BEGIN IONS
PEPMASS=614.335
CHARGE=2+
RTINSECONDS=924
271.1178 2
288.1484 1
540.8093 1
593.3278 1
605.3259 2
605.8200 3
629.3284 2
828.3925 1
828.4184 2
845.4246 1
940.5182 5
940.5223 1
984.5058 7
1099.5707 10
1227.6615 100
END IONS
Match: MRPLTNDRPK
Match probability: 90%
Calculated monoisotopic mass: 1226.6554 Da
Share of listed intensity explained: 86%
Backbone bonds with an ion: 4 of 9
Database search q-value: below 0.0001
Order not fixed by the main ion series: M1-R2, P3-T5, N6-D7, P9-K10
Ions assigned: b2-NH3 (271.12); b2 (288.15); p-H2O 2+ (605.33); p-NH3 2+ (605.82); y5 (629.33); b7 (828.39); y8 (940.52); b8 (984.51); p (1227.66)

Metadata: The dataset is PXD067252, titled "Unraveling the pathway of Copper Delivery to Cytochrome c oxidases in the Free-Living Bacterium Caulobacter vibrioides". Organism(s): Caulobacter vibrioides NA1000. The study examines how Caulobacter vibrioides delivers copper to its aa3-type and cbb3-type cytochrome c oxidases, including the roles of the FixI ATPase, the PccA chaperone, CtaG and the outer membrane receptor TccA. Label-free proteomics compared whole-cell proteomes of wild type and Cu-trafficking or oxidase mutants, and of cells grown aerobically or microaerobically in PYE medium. Proteins were cut into peptides with trypsin. Acquisition was done on timsTOF Pro.